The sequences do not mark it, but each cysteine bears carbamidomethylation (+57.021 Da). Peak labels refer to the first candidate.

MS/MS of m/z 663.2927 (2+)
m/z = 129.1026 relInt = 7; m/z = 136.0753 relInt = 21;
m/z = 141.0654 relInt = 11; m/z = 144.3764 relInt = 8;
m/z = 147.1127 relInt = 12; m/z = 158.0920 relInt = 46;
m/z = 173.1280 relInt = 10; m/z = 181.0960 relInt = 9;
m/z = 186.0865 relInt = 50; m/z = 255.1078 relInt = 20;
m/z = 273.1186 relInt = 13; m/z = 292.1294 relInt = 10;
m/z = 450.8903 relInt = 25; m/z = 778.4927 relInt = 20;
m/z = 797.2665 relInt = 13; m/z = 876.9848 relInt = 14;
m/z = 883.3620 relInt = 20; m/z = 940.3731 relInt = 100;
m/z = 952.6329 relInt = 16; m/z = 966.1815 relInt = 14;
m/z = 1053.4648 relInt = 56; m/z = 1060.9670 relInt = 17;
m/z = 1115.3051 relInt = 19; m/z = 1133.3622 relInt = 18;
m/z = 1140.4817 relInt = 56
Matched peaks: y1 (147.1127) | y7 (883.3620) | y8 (940.3731) | y9 (1053.4648) | y10 (1140.4817) | b2 (186.0865) | b3 (273.1186) | y1-H2O (129.1026) | b3-H2O (255.1078) | a2 (158.0920)
First choice: NASLGCSWDSTK (confidence 90%)
Formula: C54H84N16O21S
Precursor error: -0.7 ppm
Bonds covered: 5 of 11
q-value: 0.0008

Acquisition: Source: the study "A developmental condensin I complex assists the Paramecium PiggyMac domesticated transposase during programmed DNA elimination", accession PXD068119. The sample under study is from Paramecium tetraurelia. The digesting enzyme was trypsin. The peptides were measured on timsTOF Pro 2.